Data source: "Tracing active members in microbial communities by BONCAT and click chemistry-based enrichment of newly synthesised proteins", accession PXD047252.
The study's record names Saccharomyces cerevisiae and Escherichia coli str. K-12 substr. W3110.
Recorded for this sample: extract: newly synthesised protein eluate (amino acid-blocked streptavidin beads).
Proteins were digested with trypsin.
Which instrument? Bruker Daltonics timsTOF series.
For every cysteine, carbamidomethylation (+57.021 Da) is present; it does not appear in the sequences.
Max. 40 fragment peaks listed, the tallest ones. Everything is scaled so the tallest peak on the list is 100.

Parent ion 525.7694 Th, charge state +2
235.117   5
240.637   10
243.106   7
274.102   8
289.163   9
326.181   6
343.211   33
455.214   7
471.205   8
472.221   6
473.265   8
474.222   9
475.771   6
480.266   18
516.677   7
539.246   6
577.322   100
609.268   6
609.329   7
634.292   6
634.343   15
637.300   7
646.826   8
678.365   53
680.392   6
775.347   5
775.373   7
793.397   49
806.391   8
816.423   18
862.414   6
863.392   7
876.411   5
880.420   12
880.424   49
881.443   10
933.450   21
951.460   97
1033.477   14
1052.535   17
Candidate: VASDTPHPAR
Probability correct: 0.99
PTMs: none; Molecular formula: C44H71N15O15; Share of listed intensity explained: 70%; Bonds covered: 8 of 9; Cleavage: one end was not made by the enzyme
Ion assignments:
  343.211 y3
  480.266 y4
  577.322 y5
  289.163 y5^2+
  678.365 y6
  793.397 y7
  880.424 y8
  951.460 y9
  474.222 b5
  876.411 b9
  326.181 y3-NH3
  775.373 y7-H2O
  862.414 y8-H2O
  863.392 y8-NH3
  933.450 y9-H2O
  235.117 internal PH
  274.102 internal ASD